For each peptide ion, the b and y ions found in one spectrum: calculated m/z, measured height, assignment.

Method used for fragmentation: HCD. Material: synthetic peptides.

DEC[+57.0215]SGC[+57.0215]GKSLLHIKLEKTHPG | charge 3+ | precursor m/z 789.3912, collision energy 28
  173.092: 100 y2
  245.077: 72 b2
  270.150: 8 y5++
  310.151: 11 y3
  405.107: 14 b3
  511.803: 11 y9++
  539.294: 6 y5
  580.333: 11 y10++
  668.336: 8 y6
  672.787: 39 b12++
  729.329: 25 b13++
  736.933: 11 y13++
  781.420: 22 y7
  829.491: 11 y15++
  849.919: 17 b15++
  909.515: 53 y8
  938.017: 25 y17++
  981.533: 33 y18++
  1022.599: 11 y9
  1061.548: 28 y19++
  1097.541: 53 b19++
  1207.508: 17 b11

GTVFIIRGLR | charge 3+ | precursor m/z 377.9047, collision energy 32
  159.076: 8 b2
  175.119: 22 y1
  251.166: 3 y4++
  288.203: 2 y2
  307.708: 6 y5++
  345.224: 10 y3
  364.250: 32 y6++
  437.785: 100 y7++
  479.298: 2 b9++
  487.319: 59 y8++
  614.410: 2 y5

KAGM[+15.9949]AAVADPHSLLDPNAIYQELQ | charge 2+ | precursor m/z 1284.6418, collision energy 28
  147.076: 11 y1
  260.160: 8 y2
  389.203: 6 y3
  404.196: 2 b4
  475.233: 5 b5
  517.262: 13 y4
  546.270: 7 b6
  645.339: 14 b7
  680.325: 19 y5
  716.376: 11 b8
  747.375: 2 b15++
  793.409: 3 y6
  831.403: 100 b9
  852.922: 2 b17++
  864.446: 2 y7
  888.441: 8 b18++
  944.983: 10 b19++
  1026.515: 3 b20++
  1065.515: 5 b11
  1075.542: 33 y9
  1090.544: 3 b21++
  1152.547: 3 b12
  1155.065: 3 b22++
  1190.569: 2 y10
  1211.607: 2 b23++
  1265.631: 2 b13
  1378.715: 3 b14
  1493.742: 5 b15

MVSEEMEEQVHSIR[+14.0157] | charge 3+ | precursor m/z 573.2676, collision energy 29
  189.135: 4 y1
  231.116: 18 b2
  302.219: 1 y2
  318.148: 2 b3
  389.251: 10 y3
  441.743: 4 y7++
  506.265: 6 y8++
  526.310: 16 y4
  571.785: 13 y9++
  625.378: 8 y5
  636.306: 16 y10++
  700.827: 9 y11++
  744.343: 100 y12++
  753.437: 9 y6
  793.878: 15 y13++
  882.479: 10 y7
  1011.522: 10 y8
  1142.562: 6 y9
  1271.605: 3 y10

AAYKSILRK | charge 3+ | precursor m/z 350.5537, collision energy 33
  143.081: 6 b2
  147.113: 4 y1
  303.214: 5 y2
  308.711: 2 y5++
  372.758: 9 y6++
  416.298: 13 y3
  454.290: 4 y7++
  489.808: 2 y8++
  529.382: 13 y4
  616.414: 100 y5
  744.509: 27 y6
  907.572: 2 y7

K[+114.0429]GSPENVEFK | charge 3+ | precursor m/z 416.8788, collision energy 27
  147.113: 25 y1
  242.629: 3 b4++
  261.650: 4 y4++
  294.181: 58 y2
  300.167: 50 b2
  307.151: 6 b5++
  364.172: 4 b6++
  387.199: 100 b3
  413.706: 2 b7++
  431.719: 33 y7++
  484.251: 30 b4
  522.292: 35 y4
  613.294: 37 b5
  636.335: 68 y5
  727.337: 31 b6
  765.378: 16 y6
  826.405: 6 b7
  862.430: 11 y7

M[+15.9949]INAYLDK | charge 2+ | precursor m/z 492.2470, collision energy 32
  147.113: 30 y1
  261.127: 21 b2
  262.140: 58 y2
  375.170: 9 b3
  375.224: 47 y3
  446.207: 10 b4
  538.287: 30 y4
  609.324: 28 y5
  723.367: 100 y6
  836.451: 22 y7

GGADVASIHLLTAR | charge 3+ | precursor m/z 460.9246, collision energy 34
  115.050: 17 b2
  175.119: 13 y1
  186.087: 23 b3
  246.156: 5 y2
  301.114: 26 b4
  347.204: 21 y3
  355.719: 100 y6++
  400.183: 4 b5
  412.261: 15 y7++
  455.777: 33 y8++
  460.288: 67 y4
  491.296: 78 y9++
  540.830: 26 y10++
  573.372: 86 y5
  598.343: 24 y11++
  633.862: 3 y12++
  710.431: 84 y6
  823.515: 14 y7
  910.547: 23 y8
  981.584: 18 y9

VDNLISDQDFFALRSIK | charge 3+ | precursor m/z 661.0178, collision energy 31
  147.113: 10 y1
  215.103: 20 b2
  260.197: 4 y2
  329.146: 43 b3
  347.229: 4 y3
  442.230: 13 b4
  491.298: 6 y8++
  503.330: 10 y4
  548.811: 2 y9++
  555.314: 2 b5
  612.840: 17 y10++
  616.414: 7 y5
  670.354: 12 y11++
  687.451: 18 y6
  713.870: 100 y12++
  770.412: 86 y13++
  826.954: 21 y14++
  834.520: 18 y7
  883.975: 20 y15++
  941.489: 25 y16++
  981.588: 16 y8
  1096.615: 11 y9
  1224.674: 5 y10
  1339.700: 4 y11
  1426.733: 12 y12

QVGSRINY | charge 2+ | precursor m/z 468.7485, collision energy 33
  182.081: 20 y1
  228.134: 4 b2
  296.124: 3 y2
  378.212: 21 b7++
  528.289: 10 b5
  565.309: 3 y4
  641.373: 1 b6
  652.341: 6 y5
  709.363: 100 y6
  808.431: 8 y7

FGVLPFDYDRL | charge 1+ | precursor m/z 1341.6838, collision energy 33
  205.097: 7 b2
  288.203: 72 y2
  304.166: 22 b3
  403.230: 3 y3
  417.250: 3 b4
  514.302: 2 b5
  566.293: 100 y4
  661.371: 2 b6
  681.320: 8 y5
  776.398: 2 b7
  828.389: 2 y6
  925.441: 18 y7
  939.461: 1 b8
  1038.526: 4 y8
  1137.594: 2 y9
  1194.615: 2 y10
  1210.589: 10 b10